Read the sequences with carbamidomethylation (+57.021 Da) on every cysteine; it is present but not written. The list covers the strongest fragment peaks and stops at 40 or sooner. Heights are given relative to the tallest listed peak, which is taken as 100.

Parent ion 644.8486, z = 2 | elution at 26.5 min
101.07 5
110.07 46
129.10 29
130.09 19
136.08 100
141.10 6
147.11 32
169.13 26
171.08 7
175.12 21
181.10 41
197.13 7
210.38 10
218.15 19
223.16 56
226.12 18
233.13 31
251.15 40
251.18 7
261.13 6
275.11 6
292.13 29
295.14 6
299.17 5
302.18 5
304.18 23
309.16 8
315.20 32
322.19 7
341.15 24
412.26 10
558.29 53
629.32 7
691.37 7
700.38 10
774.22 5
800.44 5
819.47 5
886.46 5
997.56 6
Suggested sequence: YQLGSPQTVPAK
Confidence: 90%
Mods: none; Formula: C58H93N15O18; Error: +0.3 ppm; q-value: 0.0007; Protein match: Protein kinase domain-containing protein (PHATRDRAFT_45008, B7FV98); Protein positions: 150-161; Neutral mass: 1287.683 Da
Peak annotations: 101.07: imm. Q, 129.10: y1-H2O, 130.09: y1-NH3, 136.08: imm. Y, 147.11: y1, 218.15: y2, 275.11: b2-NH3, 292.13: b2, 299.17: internal-QLG, 315.20: y3, 322.19: y6^2, 997.56: y10

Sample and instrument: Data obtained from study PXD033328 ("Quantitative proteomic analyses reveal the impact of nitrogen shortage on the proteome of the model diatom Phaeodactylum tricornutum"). Species sampled: Phaeodactylum tricornutum. Protein cleavage by trypsin. Fragment spectra were generated by HCD and measured on Q Exactive HF.